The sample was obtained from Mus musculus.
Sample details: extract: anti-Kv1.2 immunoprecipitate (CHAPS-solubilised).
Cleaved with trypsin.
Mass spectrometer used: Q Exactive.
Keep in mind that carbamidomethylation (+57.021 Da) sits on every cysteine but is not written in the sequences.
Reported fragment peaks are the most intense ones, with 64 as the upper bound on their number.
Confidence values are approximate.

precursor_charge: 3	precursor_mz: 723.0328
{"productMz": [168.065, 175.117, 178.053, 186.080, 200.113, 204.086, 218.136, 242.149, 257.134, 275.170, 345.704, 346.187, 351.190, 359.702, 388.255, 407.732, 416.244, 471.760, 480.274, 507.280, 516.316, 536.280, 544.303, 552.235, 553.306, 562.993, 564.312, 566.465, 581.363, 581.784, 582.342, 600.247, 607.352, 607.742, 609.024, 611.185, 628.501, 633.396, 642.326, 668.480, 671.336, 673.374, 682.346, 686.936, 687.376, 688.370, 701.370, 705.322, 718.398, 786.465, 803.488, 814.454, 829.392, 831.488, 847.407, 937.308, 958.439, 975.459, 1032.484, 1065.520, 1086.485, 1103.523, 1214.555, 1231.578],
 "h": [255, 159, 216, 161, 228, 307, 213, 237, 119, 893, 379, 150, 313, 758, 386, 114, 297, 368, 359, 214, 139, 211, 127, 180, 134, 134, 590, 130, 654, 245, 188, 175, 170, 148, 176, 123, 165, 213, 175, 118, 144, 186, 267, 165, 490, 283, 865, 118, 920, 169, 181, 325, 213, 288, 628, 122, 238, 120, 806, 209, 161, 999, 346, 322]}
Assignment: no peptide assigned